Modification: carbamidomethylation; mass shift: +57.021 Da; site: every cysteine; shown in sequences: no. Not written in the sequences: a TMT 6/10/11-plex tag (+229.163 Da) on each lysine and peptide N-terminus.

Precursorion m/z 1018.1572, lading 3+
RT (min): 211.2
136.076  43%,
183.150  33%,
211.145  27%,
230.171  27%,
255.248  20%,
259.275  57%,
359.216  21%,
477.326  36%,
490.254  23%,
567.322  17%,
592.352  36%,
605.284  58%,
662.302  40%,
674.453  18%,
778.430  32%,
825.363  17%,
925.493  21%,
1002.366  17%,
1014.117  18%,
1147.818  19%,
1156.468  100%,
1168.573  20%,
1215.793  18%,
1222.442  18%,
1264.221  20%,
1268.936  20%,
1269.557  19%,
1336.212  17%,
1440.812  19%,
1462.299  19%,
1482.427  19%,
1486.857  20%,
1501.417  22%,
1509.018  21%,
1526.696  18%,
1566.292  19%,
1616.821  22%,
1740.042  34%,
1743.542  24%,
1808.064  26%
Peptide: EMN[Deamidated]GYESDLYEPLLDQFWDTK
Probability correct: 99%
Alternative assignments: nothing close
PTMs: deamidation on N3; Calculated mass: 3051.4465 Da; Error: +1.1 ppm; Intensity explained: 51%; Cleavages seen: 12 of 20; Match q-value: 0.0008; Protein match: Uncharacterized protein (MGAL_10B083541, A0A8B6H0J3); Taxon: Mytilus galloprovincialis; Observed mass: 3051.450 Da; Order not fixed by the main ion series: E6-D8, Y10-L14, D15-Q16, T20-K21
Assignments: y2 +TK (477.326) | y3 +D (592.352) | y4 +W (778.430) | y5 +F (925.493) | y7 +DQ (1168.573) | b1 +E (359.216) | b2 +M (490.254) | b3 +N[Deamidated] (605.284) | b4 +G (662.302) | b5 +Y (825.363) | b8 +ESD (1156.468) | b9 +L (1269.557) | int. PL-CO (183.150) | int. PL (211.145) | Imm-Y (136.076) | whole tag (230.171)

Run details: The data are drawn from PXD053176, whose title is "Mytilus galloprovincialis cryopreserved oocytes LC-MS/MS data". Taxon: Mytilus galloprovincialis. Conditions of this sample: material: oocytes; multiplexed conditions: seawater control, DMSO 1.5 M, ethylene glycol 1.5 M, each cryoprotectant with flash freezing or monitored slow freezing; fraction: 4. Protease for the digest: trypsin. MS instrument: LTQ Orbitrap Elite.